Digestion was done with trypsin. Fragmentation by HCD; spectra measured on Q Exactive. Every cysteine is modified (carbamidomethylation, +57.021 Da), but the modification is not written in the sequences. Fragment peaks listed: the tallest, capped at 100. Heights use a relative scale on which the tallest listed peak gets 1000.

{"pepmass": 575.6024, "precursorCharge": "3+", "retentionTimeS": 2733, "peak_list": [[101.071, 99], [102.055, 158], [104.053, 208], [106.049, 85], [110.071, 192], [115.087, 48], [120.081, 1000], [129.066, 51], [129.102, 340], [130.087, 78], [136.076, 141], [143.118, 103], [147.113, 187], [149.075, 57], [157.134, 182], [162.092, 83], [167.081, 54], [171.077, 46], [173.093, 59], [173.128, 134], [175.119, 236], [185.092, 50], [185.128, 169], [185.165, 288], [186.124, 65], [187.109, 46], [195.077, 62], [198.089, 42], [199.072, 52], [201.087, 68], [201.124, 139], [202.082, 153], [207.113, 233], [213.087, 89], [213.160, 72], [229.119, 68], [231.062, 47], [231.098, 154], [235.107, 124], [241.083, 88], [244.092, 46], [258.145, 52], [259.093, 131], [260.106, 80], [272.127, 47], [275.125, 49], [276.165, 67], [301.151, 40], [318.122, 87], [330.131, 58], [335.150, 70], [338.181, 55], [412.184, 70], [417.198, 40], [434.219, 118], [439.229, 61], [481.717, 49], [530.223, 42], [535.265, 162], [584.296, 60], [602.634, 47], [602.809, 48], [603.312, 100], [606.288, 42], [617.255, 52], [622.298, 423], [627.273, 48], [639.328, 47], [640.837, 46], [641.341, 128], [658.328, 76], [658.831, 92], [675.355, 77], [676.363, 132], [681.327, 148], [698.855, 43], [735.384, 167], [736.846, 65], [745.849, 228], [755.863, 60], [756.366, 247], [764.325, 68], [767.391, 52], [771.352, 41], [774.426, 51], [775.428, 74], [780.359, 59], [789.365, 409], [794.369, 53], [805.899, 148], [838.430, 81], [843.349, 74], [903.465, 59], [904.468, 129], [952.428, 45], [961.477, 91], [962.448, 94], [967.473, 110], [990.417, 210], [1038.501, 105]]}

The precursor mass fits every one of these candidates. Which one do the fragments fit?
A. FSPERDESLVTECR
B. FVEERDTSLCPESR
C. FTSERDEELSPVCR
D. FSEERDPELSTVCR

D: FSEERDPELSTVCR.

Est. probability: 99%
Ion assignments:
immonium E	102.06
immonium F	120.08
y1	175.12
a2	207.11
b2	235.11
y2-NH3	318.12
y2	335.15
y3	434.22
int. EERD	530.22
y4	535.27
y5	622.30
y11^2	681.33
y6	735.38
y12-H2O^2	736.85
y12^2	745.85
b6	764.33
y13-H2O^2	780.36
y13^2	789.37
y8	961.48
b8	990.42
Likely interfering peptide: EEMQSNVEVVHTYR [z=3] - b2 259.09, y2 338.18, y3 439.23, y5 675.36, y6 774.43, y7 903.47